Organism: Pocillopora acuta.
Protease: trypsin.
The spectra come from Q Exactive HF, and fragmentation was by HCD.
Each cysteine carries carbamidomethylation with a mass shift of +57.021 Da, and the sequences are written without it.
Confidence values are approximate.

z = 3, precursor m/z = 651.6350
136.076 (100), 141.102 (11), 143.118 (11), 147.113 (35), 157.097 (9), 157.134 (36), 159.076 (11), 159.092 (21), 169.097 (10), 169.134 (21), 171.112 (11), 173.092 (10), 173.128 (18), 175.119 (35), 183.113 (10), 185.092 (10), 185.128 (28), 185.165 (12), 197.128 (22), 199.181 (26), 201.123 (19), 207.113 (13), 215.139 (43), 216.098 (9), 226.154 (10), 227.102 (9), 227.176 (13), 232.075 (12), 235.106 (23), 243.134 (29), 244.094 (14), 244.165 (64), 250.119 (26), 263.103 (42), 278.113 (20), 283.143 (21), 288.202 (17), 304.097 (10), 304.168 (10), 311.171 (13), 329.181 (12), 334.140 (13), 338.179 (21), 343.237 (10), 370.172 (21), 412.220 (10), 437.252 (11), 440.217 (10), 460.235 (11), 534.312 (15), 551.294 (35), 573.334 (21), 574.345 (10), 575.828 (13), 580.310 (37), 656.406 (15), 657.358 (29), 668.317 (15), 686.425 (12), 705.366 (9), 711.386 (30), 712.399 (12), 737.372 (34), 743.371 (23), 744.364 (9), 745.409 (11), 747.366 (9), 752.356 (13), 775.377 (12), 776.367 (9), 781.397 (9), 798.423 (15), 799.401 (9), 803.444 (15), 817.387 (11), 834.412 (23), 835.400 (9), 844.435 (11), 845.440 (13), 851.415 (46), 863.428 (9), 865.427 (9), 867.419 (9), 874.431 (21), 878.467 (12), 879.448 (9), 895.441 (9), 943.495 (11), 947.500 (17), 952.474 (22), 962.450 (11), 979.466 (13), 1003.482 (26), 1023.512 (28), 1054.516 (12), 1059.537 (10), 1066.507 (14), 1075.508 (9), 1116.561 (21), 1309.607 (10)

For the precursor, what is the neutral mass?
First m/z − 1.00728, then × 3: 1951.883 Da.

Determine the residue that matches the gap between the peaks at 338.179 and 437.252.
The peaks are 99.073 apart, matching valine (V) with residue mass 99.068.

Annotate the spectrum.
175.119 [y1 +R]; 338.179 [y2 +Y]; 437.252 [y3 +V]; 551.294 [y4 +N]; 737.372 [y5 +W]; 851.415 [y6 +N]; 979.466 [y7 +Q]; 1066.507 [y8 +S]; 263.103 [b2 +FD]; 334.140 [b3 +A]; 962.450 [y7-NH3]; 235.106 [a2]; 311.171 [int(PVN)]; 440.217 [int(PVNE)]; 136.076 [immonium Y]; 159.092 [immonium W]

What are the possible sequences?
- FDAPVNENSQNWNVYR 0.99

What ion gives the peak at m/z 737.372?
You are looking at y5 at m/z 737.372, which corresponds to the last 5 residues (WNVYR), charge 1+.

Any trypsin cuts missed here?
Count: 0.